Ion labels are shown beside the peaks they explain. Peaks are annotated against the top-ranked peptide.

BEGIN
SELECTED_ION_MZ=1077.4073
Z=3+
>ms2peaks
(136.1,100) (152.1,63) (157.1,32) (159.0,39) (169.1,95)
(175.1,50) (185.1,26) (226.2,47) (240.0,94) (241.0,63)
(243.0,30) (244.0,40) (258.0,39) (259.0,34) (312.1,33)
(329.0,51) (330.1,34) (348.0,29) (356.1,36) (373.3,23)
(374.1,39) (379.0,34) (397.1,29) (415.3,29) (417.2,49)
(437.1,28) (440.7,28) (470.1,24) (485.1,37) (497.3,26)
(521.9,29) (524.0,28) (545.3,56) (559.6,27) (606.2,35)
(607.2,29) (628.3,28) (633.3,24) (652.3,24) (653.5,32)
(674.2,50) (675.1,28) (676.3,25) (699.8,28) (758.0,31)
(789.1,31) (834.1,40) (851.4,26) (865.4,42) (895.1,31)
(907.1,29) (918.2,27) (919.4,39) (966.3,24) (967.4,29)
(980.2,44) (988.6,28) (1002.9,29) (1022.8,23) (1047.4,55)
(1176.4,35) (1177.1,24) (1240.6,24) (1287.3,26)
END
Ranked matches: no peptide assigned
Measured neutral mass: 3229.200 Da

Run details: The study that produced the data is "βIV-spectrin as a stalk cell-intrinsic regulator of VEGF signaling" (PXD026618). Sample: Mus musculus. The sample: material: endothelial cells; extract: phosphopeptide enrichment, TiO2. The measurements were made on Orbitrap Fusion Lumos. Fragment tolerance: 0.5 m/z.